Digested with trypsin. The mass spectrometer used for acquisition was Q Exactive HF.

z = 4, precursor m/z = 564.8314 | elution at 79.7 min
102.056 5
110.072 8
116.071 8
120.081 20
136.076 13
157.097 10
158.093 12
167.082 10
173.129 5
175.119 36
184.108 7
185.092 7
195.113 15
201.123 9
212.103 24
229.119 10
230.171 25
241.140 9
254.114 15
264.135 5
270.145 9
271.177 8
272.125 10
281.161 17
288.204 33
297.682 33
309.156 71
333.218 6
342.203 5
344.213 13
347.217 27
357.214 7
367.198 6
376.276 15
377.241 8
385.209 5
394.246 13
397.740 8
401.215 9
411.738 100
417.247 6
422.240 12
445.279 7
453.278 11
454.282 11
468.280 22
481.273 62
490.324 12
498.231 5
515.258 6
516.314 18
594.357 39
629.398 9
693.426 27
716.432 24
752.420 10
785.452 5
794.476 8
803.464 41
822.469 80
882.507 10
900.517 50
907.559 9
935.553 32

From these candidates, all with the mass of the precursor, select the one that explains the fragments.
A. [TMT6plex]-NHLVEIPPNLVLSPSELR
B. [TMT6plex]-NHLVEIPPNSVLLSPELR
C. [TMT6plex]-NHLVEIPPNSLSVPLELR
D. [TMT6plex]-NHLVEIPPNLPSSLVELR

It's D: [TMT6plex]-NHLVEIPPNLPSSLVELR.

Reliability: almost certain
Ions assigned: 175.119 [y1]; 288.204 [y2]; 417.247 [y3]; 516.314 [y4]; 629.398 [y5]; 716.432 [y6]; 803.464 [y7]; 900.517 [y8]; 344.213 [b1]; 481.273 [b2]; 241.140 [b2++]; 594.357 [b3]; 297.682 [b3++]; 693.426 [b4]; 347.217 [b4++]; 822.469 [b5]; 411.738 [b5++]; 935.553 [b6]; 468.280 [b6++]; 158.093 [y1-NH3]; 271.177 [y2-NH3]; 785.452 [y7-H2O]; 882.507 [y8-H2O]; 453.278 [a2]; 794.476 [a5]; 907.559 [a6]; 157.097 [internal PS-CO]; 167.082 [internal PS-H2O]; 173.129 [internal SL-CO]; 184.108 [internal PN-CO]; 185.092 [internal PS]; 195.113 [internal PP]; 201.123 [internal SL]; 212.103 [internal PN]; 229.119 [internal VE]; 254.114 [internal PSS-H2O]; 272.125 [internal PSS]; 309.156 [internal PPN]; 342.203 [internal LVE]; 385.209 [internal LPSS]; 422.240 [internal IPPN]; 102.056 [imm E]; 110.072 [imm H]; 230.171 [tag ion]